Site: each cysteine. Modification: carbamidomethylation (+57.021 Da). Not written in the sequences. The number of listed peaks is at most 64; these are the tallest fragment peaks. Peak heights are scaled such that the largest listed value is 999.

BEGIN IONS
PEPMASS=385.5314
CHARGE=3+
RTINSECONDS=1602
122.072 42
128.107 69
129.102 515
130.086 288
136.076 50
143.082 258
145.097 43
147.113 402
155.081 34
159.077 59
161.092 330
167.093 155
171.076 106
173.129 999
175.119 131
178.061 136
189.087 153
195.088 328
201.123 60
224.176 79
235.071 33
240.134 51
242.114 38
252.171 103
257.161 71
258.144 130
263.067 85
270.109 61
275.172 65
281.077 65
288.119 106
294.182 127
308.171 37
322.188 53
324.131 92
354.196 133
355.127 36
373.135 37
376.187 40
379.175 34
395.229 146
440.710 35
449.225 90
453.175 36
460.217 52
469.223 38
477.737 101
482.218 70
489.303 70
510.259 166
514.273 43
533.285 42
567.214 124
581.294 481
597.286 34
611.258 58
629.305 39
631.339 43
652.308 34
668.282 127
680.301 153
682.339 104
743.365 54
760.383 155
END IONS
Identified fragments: {"y1-18": 129.10, "y1-17": 130.09, "y1": 147.11, "a2": 173.13, "b2": 201.12, "b3-18": 240.13, "y2-18": 257.16, "b3": 258.14, "y2": 275.17, "int(LGH)": 308.17, "int(GHE)": 324.13, "int(EEN-18)": 355.13, "int(EEN)": 373.14, "b8(2+)": 440.71, "y7(2+)": 449.23, "int(GHEE)": 453.18, "y8-17(2+)": 469.22, "y8(2+)": 477.74, "y5": 631.34, "y6-17": 743.37, "y6": 760.38}
Possible peptides:
  SLGHEENLQK [0.99]
Molecular formula: C48H79N15O18; Monoisotopic mass: 1153.5728 Da; Precursor mass error: -0.3 ppm; Explained intensity: 42%; Bond coverage: 6 of 9; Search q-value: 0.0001; Protein match: Alcohol dehydrogenase (101745470, A0A8R2AH85); Protein positions: 159-168; Taxon: Bombyx mori; Neutral mass: 1153.572 Da; Order not fixed by the main ion series: S1-L2, E6-L8

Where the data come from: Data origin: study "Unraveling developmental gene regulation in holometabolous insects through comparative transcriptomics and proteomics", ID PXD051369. Organism of origin: Bombyx mori. Enzyme: trypsin. Mass spectrometer: Orbitrap Exploris 480. Fragmentation method: HCD.